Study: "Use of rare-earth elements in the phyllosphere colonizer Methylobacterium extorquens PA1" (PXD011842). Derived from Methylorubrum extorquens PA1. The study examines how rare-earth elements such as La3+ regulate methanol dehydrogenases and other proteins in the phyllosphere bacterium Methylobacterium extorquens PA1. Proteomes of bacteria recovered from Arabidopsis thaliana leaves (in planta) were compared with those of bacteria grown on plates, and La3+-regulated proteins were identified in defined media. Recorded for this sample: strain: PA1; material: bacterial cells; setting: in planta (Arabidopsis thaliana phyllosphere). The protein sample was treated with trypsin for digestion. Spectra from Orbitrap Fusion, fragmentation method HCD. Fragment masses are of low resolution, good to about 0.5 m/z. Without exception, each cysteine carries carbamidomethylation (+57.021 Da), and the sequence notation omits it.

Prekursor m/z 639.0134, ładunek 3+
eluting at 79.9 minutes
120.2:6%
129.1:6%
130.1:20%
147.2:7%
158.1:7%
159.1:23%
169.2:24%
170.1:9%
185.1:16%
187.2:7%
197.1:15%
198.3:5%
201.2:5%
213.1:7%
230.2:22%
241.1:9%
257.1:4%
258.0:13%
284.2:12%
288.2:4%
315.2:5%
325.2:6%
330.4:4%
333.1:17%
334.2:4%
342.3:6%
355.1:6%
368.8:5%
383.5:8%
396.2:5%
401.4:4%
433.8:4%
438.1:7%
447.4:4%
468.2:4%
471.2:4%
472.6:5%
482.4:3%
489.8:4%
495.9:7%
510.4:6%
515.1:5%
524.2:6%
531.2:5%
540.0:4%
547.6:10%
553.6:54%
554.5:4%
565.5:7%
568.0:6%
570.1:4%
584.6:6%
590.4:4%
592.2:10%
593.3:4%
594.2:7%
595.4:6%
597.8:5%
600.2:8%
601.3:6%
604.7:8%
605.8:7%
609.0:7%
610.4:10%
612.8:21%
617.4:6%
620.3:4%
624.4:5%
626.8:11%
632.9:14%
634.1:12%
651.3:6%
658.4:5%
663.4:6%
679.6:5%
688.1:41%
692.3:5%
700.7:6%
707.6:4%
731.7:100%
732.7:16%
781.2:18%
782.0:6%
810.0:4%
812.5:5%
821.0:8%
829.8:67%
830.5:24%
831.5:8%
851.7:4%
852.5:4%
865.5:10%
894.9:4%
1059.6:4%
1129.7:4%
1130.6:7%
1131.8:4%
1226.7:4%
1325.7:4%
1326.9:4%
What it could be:
1. WAPVSPVSGRLDAFVWK, probability 0.99
Mods: none
Monoisotopic mass: 1914.0152 Da
Precursor mass error: +1.7 ppm
Share of listed intensity explained: 42%
Bonds covered: 6 of 16
Precursor neutral mass: 1914.018 Da
Explained peaks:
m/z 120.2: imm F
m/z 130.1: y1-NH3
m/z 147.2: y1
m/z 159.1: imm W
m/z 230.2: a2
m/z 258.0: b2
m/z 315.2: y2-H2O
m/z 333.1: y2
m/z 355.1: b3
m/z 553.6: y15(3+)
m/z 610.4: a6
m/z 620.3: b6-H2O
m/z 688.1: y12(2+)
m/z 731.7: y13(2+)
m/z 781.2: y14(2+)
m/z 829.8: y15(2+)